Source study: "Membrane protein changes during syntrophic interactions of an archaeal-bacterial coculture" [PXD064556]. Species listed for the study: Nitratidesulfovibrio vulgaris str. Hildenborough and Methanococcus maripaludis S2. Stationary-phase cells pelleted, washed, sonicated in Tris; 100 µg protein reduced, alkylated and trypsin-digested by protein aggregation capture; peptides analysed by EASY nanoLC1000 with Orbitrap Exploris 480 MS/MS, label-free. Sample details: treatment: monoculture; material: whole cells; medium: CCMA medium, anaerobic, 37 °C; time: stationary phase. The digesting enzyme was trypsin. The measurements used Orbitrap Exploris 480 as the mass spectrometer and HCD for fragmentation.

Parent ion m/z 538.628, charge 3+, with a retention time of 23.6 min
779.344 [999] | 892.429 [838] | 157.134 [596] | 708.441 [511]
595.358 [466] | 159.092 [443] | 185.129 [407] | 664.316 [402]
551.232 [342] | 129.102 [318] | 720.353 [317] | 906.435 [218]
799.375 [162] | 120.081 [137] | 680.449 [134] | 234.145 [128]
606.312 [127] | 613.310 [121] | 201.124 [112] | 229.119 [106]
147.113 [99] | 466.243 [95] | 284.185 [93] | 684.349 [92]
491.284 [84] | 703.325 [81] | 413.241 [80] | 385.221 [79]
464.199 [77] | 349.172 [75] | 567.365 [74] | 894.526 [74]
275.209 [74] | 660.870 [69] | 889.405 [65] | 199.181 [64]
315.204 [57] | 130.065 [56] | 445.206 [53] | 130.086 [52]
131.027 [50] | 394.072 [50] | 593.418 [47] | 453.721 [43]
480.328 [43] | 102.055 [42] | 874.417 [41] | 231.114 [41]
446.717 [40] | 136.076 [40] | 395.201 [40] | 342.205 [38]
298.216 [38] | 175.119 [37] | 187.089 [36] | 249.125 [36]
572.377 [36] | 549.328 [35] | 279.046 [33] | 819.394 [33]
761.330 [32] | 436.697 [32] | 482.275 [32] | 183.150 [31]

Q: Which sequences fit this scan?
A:
1) DLRPIIWNDSEKK: 0.99

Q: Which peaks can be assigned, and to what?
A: imm. E 102.055; y1-18 129.102; y1-17 130.086; y1 147.113; imm. W 159.092; a2 201.124; b2 229.119; y2 275.209; b3 385.221; y7-17^2 445.206; y7^2 453.721; internal LRPI 480.328; b4 482.275; y4 491.284; a5 567.365; b5 595.358; y5 606.312; a6 680.449; y6-17 703.325; b6 708.441; y6 720.353; y7-17 889.405; b7 894.526; y7 906.435
Looks chimeric with: ALIDISDDSK (2+), giving b2 185.129; y2 234.145; b3 298.216; y3 349.172; b4 413.241; y4 464.199; y5 551.232; y6 664.316; y7 779.344; y8 892.429